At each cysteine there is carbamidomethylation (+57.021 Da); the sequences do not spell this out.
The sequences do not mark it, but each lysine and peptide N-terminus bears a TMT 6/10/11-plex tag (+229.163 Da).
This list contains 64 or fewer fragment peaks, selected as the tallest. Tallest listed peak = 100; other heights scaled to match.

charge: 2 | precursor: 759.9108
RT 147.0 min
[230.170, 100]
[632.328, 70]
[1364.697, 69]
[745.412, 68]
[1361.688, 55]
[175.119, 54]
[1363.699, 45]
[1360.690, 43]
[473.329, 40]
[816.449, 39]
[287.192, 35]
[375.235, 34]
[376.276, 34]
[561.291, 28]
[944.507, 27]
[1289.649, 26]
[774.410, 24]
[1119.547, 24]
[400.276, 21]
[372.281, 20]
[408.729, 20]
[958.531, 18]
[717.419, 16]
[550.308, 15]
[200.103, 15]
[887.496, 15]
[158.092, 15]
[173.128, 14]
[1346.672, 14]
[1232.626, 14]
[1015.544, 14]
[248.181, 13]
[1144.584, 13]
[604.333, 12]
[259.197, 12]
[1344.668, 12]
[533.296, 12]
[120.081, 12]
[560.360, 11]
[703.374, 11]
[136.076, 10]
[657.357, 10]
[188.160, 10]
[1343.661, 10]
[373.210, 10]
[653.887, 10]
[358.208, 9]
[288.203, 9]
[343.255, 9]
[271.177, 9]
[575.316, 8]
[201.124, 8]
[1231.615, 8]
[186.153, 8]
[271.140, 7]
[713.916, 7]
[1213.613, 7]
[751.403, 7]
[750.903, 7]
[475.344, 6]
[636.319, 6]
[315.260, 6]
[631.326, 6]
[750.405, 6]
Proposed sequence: no reliable match

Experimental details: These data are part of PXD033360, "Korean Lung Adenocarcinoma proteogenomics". This sample is of Homo sapiens origin. Sample conditions: material: lung tissue; clinical group: never-smoker lung adenocarcinoma without EGFR or ALK alteration; extract: tryptic peptides, high-pH reversed-phase fraction, global proteome; fraction: 10. The protein sample was treated with trypsin for digestion. The mass spectrometer used was Q Exactive, with HCD as the fragmentation method.